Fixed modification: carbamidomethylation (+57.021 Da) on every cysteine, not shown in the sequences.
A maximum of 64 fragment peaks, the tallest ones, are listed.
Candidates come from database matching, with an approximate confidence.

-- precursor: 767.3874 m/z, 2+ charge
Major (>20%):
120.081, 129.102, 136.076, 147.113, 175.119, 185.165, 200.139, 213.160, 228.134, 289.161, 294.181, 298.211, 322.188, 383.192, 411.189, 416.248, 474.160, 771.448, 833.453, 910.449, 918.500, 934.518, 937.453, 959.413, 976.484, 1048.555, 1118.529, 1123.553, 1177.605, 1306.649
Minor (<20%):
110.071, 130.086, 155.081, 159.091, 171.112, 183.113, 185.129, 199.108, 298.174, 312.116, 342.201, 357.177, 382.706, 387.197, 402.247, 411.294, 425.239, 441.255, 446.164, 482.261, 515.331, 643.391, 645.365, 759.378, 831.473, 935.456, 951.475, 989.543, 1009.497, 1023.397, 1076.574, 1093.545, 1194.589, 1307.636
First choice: NLEENYQQLINR (confidence 0.99)
Modified residues: none | Elemental formula: C65H104N20O23 | Matched intensity: 26% | Order not shown by the fragments: N1-L2
Peak assignments: y1 at 175.119, y2 at 289.161, y3 at 402.247, y4 at 515.331, y5 at 643.391, y6 at 771.448, y7 at 934.518, y8 at 1048.555, y9 at 1177.605, y10 at 1306.649, b2 at 228.134, b3 at 357.177, a2 at 200.139, Y immonium at 136.076

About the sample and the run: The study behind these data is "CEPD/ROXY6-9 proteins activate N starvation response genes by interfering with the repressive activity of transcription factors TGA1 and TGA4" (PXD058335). Sample origin: Arabidopsis thaliana. The protease used was trypsin. The peptides were measured on Q Exactive HF. Peaks come from MaxQuant's processed lists, in which most multiply charged fragments are given as 1+.